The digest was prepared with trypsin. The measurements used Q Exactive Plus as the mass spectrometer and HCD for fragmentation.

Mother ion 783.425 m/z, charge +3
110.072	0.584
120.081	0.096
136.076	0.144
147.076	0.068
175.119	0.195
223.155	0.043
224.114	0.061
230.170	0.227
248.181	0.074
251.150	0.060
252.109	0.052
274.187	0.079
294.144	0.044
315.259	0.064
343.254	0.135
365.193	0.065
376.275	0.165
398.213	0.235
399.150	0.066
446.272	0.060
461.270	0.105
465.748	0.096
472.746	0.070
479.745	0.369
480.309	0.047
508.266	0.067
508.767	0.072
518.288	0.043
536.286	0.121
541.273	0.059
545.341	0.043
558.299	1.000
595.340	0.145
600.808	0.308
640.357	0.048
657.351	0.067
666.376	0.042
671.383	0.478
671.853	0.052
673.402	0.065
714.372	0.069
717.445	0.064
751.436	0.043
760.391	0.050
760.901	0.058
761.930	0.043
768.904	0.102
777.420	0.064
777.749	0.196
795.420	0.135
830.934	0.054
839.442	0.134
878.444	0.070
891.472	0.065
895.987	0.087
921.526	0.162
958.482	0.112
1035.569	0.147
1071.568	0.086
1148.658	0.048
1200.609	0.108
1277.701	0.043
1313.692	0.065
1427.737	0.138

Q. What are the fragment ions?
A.
110.072,Imm-H
136.076,Imm-Y
175.119,y(1)+
223.155,int. HL-CO
224.114,int. NH-CO
230.170,whole tag
251.150,int. HL
252.109,int. NH
315.259,a(1)+
343.254,b(1)+
365.193,int. LNH
398.213,b(5)++
461.270,y(8)++
479.745,b(6)++
480.309,b(2)+
518.288,y(9)++
536.286,b(7)++
541.273,y(5)-NH3+
558.299,y(5)+
595.340,b(3)+
600.808,b(8)++
657.351,b(9)++
666.376,b(4)+
671.383,y(6)+
714.372,b(10)++
777.420,y(13)++
777.749,prec-NH3+++
795.420,b(5)+
830.934,b(12)-NH3++
839.442,b(12)++
895.987,b(13)++
921.526,y(8)+
958.482,b(6)+
1035.569,y(9)+
1071.568,b(7)+
1148.658,y(10)+
1200.609,b(8)+
1277.701,y(11)+
1313.692,b(9)+
1427.737,b(10)+

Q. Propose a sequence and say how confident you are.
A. (tmt)-IHDAEYLELNHLIPASQR
Estimated confidence: secure
Other candidates: none

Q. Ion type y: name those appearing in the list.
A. y1, y5, y6, y8, y9, y10, y11 and y13.